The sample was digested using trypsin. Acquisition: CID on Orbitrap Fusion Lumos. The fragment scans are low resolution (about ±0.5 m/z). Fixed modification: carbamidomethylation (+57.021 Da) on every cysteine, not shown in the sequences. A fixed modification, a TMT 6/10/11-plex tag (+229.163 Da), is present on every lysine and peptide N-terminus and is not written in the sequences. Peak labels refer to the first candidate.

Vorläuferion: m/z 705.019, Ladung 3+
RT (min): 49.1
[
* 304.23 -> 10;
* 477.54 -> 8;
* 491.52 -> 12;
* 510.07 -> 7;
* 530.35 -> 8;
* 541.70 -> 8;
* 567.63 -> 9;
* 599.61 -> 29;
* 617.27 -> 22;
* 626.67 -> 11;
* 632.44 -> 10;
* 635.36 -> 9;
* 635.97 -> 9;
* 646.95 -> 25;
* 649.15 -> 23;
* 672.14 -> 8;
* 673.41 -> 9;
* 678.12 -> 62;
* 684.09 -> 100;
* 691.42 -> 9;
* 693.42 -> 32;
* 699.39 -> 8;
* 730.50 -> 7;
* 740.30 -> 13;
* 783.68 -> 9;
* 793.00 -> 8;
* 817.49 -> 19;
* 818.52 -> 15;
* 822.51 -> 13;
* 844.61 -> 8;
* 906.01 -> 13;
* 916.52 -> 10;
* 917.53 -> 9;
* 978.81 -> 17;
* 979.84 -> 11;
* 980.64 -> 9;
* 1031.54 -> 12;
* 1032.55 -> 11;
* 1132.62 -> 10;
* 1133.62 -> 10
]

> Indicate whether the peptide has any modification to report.
Yes. To report: oxidation on M4.

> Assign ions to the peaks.
304.23 (y2); 530.35 (y4); 617.27 (y5); 730.50 (y6); 817.49 (y7); 916.52 (y8); 1031.54 (y9); 1132.62 (y10); 635.36 (y11^2); 567.63 (y15^3); 632.44 (b4); 844.61 (b6); 491.52 (b7^2); 541.70 (b8^2); 599.61 (b9^2); 649.15 (b10^2); 783.68 (b13-H2O^2); 699.39 (precursor-H2O^3)

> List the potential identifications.
LAAM[Oxidation]PDHTDVSLSPEER
Conf.: firm